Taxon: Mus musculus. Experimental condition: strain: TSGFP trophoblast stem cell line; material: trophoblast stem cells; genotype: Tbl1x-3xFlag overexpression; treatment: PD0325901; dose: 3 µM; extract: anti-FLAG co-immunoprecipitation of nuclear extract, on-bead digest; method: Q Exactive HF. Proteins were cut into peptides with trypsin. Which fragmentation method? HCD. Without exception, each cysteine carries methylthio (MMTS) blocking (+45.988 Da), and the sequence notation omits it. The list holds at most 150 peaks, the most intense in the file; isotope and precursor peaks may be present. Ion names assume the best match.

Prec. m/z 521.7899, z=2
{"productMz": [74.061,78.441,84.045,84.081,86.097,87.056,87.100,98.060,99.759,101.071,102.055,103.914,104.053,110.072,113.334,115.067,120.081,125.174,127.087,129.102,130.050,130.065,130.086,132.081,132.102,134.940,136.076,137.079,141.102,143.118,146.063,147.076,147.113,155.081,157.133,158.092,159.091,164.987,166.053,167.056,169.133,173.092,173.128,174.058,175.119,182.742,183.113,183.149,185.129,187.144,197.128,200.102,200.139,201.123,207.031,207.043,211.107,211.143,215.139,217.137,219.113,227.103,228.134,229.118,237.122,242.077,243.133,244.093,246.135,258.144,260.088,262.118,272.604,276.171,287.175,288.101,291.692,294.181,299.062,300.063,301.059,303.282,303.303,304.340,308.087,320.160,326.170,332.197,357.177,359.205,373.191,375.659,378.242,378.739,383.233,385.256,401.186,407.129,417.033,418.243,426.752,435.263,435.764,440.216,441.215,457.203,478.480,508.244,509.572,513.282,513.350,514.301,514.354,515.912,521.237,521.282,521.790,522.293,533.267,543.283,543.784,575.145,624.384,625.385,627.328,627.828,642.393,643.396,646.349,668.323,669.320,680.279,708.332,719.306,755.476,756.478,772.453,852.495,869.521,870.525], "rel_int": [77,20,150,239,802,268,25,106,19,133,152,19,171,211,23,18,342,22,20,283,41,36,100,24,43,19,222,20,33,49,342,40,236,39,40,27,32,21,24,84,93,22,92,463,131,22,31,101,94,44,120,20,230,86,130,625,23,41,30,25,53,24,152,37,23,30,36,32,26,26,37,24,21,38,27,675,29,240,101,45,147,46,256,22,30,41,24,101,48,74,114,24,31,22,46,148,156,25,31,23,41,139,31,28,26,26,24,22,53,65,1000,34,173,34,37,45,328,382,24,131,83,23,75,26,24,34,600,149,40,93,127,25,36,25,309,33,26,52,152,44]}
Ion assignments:
y4 513.350
imm L/I 86.097
b2 288.101
y5 642.393
b1 174.058
precursor++ isotope 522.293
a1 146.063
precursor++ 521.790
y6 755.476
y1-H2O 129.102
imm N 87.056
imm K-NH3 84.081
y1 147.113
int. NL-CO 200.139
y4 isotope 514.354
imm M 104.053
b3 401.186
int. NL 228.134
y7 869.521
imm E 102.055
imm E-H2O 84.045
y5 isotope 643.396
y7++ 435.263
a3 373.191
int. PL-CO 183.149
y1-NH3 130.086
y5-H2O 624.384
y7-NH3 852.495
int. NLE 357.177
y7 isotope 870.525
y7-NH3++ 426.752
int. PL 211.143
int. LE 243.133
y6 isotope 756.478
y7++ isotope 435.764
y6++ 378.242
int. LE-CO 215.139
y5-H2O isotope 625.385
imm L/I isotope 87.100
int. EP 227.103
Candidate peptides:
1. [Acetyl]-MNLEPLRK [0.98]
PTMs: acetylation on the N-terminus
Chemical formula: C45H79N13O13S
Calculated monoisotopic mass: 1041.5641 Da
Explained intensity: 57%
Bond coverage: 5 of 7
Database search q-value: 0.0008
Source protein: Cell division cycle protein 16 homolog (Cdc16, Q8R349)
Protein positions: 1-8
Taxon: Mus musculus
Observed mass: 1041.565 Da